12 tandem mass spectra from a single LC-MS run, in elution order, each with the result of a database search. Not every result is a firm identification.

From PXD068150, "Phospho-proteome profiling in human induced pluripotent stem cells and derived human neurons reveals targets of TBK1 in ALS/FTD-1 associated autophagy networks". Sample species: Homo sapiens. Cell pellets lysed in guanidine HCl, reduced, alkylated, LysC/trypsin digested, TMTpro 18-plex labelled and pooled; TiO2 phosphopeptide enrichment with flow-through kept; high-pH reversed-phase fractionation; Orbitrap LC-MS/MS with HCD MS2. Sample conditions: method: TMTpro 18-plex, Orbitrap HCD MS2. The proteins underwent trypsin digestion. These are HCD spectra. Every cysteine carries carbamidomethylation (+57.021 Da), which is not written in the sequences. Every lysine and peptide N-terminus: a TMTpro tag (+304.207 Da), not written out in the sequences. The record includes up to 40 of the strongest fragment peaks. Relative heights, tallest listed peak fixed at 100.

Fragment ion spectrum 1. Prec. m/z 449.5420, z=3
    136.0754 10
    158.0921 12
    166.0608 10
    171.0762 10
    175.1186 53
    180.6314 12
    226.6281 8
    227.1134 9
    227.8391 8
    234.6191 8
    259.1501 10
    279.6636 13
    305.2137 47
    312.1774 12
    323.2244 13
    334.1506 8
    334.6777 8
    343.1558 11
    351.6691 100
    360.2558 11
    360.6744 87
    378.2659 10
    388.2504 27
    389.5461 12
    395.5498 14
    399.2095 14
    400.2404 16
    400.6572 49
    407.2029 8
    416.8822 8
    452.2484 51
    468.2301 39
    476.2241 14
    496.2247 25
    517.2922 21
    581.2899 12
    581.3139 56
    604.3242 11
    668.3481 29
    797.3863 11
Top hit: M(ox)ESLS(ph)SHR (confident)
Calculated mass: 1345.6022 Da
Organism: Homo sapiens
Stretches of unproven order: S3-S5
What each peak is: {"y1 +R": 175.1186, "y2 +H": 312.1774, "y3 +S": 399.2095, "b1 +M(ox)": 452.2484, "b2 +E": 581.2899, "y1-NH3": 158.0921, "y4-H3PO4": 468.2301, "y4-H3PO4²⁺": 234.6191, "y5-H3PO4": 581.3139, "y6-H3PO4": 668.3481, "y6-H3PO4²⁺": 334.6777, "y7-H3PO4": 797.3863, "b2-CH4SO": 517.2922, "b3-CH4SO": 604.3242, "p-H3PO4³⁺": 416.8822, "tag ion": 305.2137}

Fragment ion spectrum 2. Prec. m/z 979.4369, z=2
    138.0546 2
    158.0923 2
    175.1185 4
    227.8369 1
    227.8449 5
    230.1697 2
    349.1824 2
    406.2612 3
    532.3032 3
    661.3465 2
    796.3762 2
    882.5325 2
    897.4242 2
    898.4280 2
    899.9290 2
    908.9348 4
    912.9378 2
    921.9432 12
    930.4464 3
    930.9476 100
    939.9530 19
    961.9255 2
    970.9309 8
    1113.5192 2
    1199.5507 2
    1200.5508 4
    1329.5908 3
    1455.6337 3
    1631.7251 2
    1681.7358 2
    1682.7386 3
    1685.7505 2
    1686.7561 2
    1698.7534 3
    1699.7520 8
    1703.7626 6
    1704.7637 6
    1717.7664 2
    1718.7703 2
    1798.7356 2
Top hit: TGS(ph)ESSQTGTSTTSSR (probable)
Calculated mass: 1956.8598 Da
Organism: Homo sapiens
Stretches of unproven order: G2-E4, S5-Q7, G9-T13
What each peak is: {"y1 +R": 175.1185, "y3 +SS": 349.1824, "y8": 796.3762, "y9 +T": 897.4242, "y12 +SSQ": 1199.5507, "b1 +T": 406.2612, "y1-NH3": 158.0923, "b3-H3PO4": 532.3032, "b4-H3PO4": 661.3465, "p-H3PO4²⁺": 930.4464, "y9 isotope": 898.4280}

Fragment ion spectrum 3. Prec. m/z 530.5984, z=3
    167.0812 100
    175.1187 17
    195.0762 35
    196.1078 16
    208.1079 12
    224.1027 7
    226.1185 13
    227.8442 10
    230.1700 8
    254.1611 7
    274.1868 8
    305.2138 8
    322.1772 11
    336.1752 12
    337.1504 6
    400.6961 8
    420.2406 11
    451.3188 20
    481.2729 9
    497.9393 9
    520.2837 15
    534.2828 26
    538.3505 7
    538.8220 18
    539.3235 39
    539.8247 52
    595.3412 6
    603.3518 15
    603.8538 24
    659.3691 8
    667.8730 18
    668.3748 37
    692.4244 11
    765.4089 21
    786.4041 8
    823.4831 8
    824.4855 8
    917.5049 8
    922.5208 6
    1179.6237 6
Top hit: DNHEAST(ph)K (possible); or DNHEAS(ph)TK (possible)
The site of the modification is ambiguous.
Organism: Homo sapiens
What each peak is (top candidate): {"y1 +K": 451.3188, "b1 +D": 420.2406, "b2 +N": 534.2828, "b3²⁺ +H": 336.1752, "b4²⁺ +E": 400.6961, "y4-H3PO4": 692.4244, "p-H3PO4³⁺": 497.9393, "tag ion": 305.2138}

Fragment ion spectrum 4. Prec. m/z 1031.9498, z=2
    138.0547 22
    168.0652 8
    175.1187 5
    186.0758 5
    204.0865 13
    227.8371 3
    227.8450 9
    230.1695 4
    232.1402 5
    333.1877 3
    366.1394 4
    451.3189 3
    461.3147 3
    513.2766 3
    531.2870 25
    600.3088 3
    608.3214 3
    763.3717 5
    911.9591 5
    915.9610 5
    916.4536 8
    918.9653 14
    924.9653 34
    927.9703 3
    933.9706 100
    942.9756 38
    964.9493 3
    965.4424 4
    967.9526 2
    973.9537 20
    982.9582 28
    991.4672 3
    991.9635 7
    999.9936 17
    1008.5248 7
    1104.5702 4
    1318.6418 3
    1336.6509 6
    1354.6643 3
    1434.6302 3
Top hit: RSNATNSS(ph)YS(ph)PTTGR (unlikely); or RS(ph)NATNSSYS(ph)PTTGR (unlikely); or RSNATNS(ph)SYS(ph)PTTGR (unlikely); or RSNAT(ph)NSSYS(ph)PTTGR (unlikely)
The site of the modification is ambiguous.
Organism: Homo sapiens
What each peak is (top candidate): {"y1 +R": 175.1187, "y2 +G": 232.1402, "y3 +T": 333.1877, "y5 +PT": 531.2870, "b1 +R": 461.3147, "y5-H2O": 513.2766, "y6-H3PO4": 600.3088, "y7-H3PO4": 763.3717, "b8-H3PO4": 1104.5702, "b10-H3PO4": 1434.6302, "p-H3PO4²⁺": 982.9582}

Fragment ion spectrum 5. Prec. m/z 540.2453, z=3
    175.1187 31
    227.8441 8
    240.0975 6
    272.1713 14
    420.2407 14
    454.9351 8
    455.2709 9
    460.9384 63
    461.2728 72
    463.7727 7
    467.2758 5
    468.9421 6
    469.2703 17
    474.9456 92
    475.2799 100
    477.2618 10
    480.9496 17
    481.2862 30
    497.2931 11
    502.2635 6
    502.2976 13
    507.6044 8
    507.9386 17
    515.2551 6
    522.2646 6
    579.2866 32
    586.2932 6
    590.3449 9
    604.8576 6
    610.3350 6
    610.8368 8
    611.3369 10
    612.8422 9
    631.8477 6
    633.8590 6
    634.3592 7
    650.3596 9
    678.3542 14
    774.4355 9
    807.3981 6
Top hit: CGGVEQASSS(ph)PR (possible); or CGGVEQASS(ph)SPR (unlikely); or CGGVEQAS(ph)SSPR (unlikely)
The site of the modification is ambiguous.
Organism: Homo sapiens
What each peak is (top candidate): {"y1 +R": 175.1187, "y2 +P": 272.1713, "b2 +CG": 522.2646, "b3 +G": 579.2866, "b4 +V": 678.3542, "b5 +E": 807.3981, "y5-H3PO4": 515.2551, "y6-H3PO4": 586.2932, "a4": 650.3596}

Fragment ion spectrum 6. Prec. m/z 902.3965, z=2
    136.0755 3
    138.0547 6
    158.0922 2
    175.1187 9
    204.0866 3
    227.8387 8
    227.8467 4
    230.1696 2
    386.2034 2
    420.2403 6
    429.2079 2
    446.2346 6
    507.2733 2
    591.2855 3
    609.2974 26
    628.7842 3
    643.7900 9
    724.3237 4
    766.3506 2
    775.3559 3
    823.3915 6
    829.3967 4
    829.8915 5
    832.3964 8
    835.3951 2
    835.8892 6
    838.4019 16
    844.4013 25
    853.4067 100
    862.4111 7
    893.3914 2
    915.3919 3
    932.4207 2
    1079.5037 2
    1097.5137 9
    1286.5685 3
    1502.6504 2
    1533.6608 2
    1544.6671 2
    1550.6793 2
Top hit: DSYS(ph)SRDYPSSR (possible); or DSYSS(ph)RDYPSSR (possible)
The site of the modification is ambiguous.
What each peak is (top candidate): {"y1 +R": 175.1187, "y4 +PSS": 446.2346, "y5 +Y": 609.2974, "y6 +D": 724.3237, "b1 +D": 420.2403, "b2 +S": 507.2733, "y1-NH3": 158.0922, "y4-NH3": 429.2079, "y5-H2O": 591.2855, "y7-H2O": 862.4111, "y11-H3PO4": 1286.5685, "y11-H3PO4²⁺": 643.7900, "b7-H3PO4": 1097.5137, "b11-H3PO4²⁺": 766.3506, "p-H3PO4²⁺": 853.4067, "p-H2O²⁺": 893.3914, "Y immonium": 136.0755}

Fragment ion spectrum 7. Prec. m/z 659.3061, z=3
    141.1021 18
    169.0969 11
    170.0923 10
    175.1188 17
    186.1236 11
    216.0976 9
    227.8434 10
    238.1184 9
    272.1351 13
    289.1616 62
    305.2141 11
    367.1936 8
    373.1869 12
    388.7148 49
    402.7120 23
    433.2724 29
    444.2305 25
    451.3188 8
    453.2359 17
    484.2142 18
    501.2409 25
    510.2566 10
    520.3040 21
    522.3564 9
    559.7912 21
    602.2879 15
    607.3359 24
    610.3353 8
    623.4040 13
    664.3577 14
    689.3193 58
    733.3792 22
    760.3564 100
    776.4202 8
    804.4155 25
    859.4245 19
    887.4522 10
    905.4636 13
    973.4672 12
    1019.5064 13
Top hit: QSSGS(ph)ATNVASTPDNR (confident)
Calculated mass: 1974.8969 Da
Organism: Homo sapiens
Stretches of unproven order: S5-T7, P13-D14
What each peak is: {"y1 +R": 175.1188, "y2 +N": 289.1616, "y4 +PD": 501.2409, "y5 +T": 602.2879, "y6 +S": 689.3193, "y7 +A": 760.3564, "y8 +V": 859.4245, "y9 +N": 973.4672, "b1 +Q": 433.2724, "b2 +S": 520.3040, "b3 +S": 607.3359, "b4 +G": 664.3577, "y2-NH3": 272.1351, "y4-NH3": 484.2142, "b5-H3PO4": 733.3792, "b6-H3PO4": 804.4155, "b7-H3PO4": 905.4636, "b8-H3PO4": 1019.5064, "TN internal": 216.0976, "tag ion": 305.2141}

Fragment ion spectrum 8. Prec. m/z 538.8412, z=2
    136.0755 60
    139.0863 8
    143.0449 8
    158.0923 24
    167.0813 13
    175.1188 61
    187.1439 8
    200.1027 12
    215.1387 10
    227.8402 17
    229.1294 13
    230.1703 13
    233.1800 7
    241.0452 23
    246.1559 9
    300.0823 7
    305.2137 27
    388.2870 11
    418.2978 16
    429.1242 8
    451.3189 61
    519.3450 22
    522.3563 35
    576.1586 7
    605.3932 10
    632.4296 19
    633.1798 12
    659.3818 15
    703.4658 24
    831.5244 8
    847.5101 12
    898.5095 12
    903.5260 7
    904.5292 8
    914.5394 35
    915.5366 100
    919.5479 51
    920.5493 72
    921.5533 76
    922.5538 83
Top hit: LTIAQAR (confident)
Calculated mass: 1075.6674 Da
Organism: Homo sapiens
Stretches of unproven order: none
What each peak is: {"y1 +R": 175.1188, "y2 +A": 246.1559, "y6": 659.3818, "b1 +L": 418.2978, "b2 +T": 519.3450, "b3 +I": 632.4296, "b4 +A": 703.4658, "b5 +Q": 831.5244, "y1-NH3": 158.0923, "y2-NH3": 229.1294, "tag ion": 305.2137}

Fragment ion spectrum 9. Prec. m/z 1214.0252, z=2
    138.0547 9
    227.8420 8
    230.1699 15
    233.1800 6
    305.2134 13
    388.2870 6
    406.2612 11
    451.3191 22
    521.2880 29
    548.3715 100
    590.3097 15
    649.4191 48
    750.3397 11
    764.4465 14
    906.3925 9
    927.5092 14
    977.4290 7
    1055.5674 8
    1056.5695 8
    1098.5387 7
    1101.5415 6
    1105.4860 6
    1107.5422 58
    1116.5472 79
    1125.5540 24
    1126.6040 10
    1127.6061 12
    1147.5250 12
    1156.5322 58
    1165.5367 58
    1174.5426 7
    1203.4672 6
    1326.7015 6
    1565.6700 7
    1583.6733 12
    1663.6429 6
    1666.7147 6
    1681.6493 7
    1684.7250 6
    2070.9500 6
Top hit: TDS(ph)CSS(ph)AQAQYDTPK (possible); or TDS(ph)CS(ph)SAQAQYDTPK (possible); or TDSCS(ph)S(ph)AQAQYDTPK (unlikely)
The site of the modification is ambiguous.
Organism: Homo sapiens
What each peak is (top candidate): {"y1 +K": 451.3191, "y2 +P": 548.3715, "y3 +T": 649.4191, "y4 +D": 764.4465, "y5 +Y": 927.5092, "y6 +Q": 1055.5674, "y7 +A": 1126.6040, "b1 +T": 406.2612, "b2 +D": 521.2880, "b3-H3PO4": 590.3097, "b4-H3PO4": 750.3397, "b8-H3PO4": 1203.4672, "tag ion": 305.2134, "y6 isotope": 1056.5695, "y7 isotope": 1127.6061}

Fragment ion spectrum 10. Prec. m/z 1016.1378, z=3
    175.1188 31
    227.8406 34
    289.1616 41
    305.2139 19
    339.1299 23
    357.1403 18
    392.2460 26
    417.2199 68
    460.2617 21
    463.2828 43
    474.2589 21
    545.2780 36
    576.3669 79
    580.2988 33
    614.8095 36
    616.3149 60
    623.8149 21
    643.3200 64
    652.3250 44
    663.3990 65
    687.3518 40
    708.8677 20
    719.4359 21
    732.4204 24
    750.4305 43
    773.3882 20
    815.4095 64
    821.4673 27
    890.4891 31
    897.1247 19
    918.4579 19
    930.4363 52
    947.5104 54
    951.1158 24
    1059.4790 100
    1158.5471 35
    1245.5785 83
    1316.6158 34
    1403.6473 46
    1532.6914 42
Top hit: SALSSAS(ph)GPDSGIESASVEDQAAQGAGGR (confident)
Calculated mass: 3045.3849 Da
Organism: Homo sapiens
Stretches of unproven order: S7-I13, G25-A26
What each peak is: {"y1 +R": 175.1188, "y3 +GG": 289.1616, "y5 +GA": 417.2199, "y6 +Q": 545.2780, "y7 +A": 616.3149, "y8 +A": 687.3518, "y9 +Q": 815.4095, "y10 +D": 930.4363, "y11 +E": 1059.4790, "y12 +V": 1158.5471, "y13 +S": 1245.5785, "y14 +A": 1316.6158, "y15 +S": 1403.6473, "y16 +E": 1532.6914, "b1 +S": 392.2460, "b2 +A": 463.2828, "b3 +L": 576.3669, "b4 +S": 663.3990, "b5 +S": 750.4305, "b6 +A": 821.4673, "b5-H2O": 732.4204, "b7-H3PO4": 890.4891, "b8-H3PO4": 947.5104, "GPDS internal": 357.1403, "tag ion": 305.2139}

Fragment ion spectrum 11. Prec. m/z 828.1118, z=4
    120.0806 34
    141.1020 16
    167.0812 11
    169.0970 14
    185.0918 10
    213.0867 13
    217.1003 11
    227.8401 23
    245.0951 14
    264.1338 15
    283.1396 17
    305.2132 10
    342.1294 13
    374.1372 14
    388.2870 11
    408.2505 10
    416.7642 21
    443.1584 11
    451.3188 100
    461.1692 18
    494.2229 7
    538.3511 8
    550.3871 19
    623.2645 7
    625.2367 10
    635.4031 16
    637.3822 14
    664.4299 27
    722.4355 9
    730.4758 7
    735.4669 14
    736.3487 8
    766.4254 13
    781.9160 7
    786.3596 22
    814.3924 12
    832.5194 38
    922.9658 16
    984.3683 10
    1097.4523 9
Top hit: SSAS(ph)HAS(ph)DPTTDDIFEEGFESPSK (unlikely); or SS(ph)AS(ph)HASDPTTDDIFEEGFESPSK (unlikely); or SS(ph)ASHAS(ph)DPTTDDIFEEGFESPSK (unlikely); or S(ph)SASHAS(ph)DPTTDDIFEEGFESPSK (unlikely)
The site of the modification is ambiguous.
What each peak is (top candidate): {"y1 +K": 451.3188, "y2 +S": 538.3511, "y3 +P": 635.4031, "y4 +S": 722.4355, "F immonium": 120.0806, "tag ion": 305.2132}

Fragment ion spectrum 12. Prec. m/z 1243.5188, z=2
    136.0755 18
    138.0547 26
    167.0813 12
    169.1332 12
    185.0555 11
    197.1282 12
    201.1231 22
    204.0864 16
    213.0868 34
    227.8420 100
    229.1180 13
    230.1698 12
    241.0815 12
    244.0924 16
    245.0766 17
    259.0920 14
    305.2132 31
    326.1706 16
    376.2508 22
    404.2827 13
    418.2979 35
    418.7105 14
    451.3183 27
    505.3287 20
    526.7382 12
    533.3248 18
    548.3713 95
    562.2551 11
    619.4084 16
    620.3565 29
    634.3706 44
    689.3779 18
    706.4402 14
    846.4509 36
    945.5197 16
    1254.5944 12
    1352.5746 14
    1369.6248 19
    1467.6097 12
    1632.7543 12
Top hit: LSDS(ph)M(ox)M(ox)SALDLSGNADDGVGD (likely); or LSDSM(ox)M(ox)S(ph)ALDLSGNADDGVGD (unlikely)
The site of the modification is ambiguous.
Organism: Homo sapiens
What each peak is (top candidate): {"b1 +L": 418.2979, "b2 +S": 505.3287, "b3 +D": 620.3565, "b9": 1352.5746, "b10 +D": 1467.6097, "b4-H3PO4": 689.3779, "b9-H3PO4": 1254.5944, "b10-H3PO4": 1369.6248, "tag ion": 305.2132}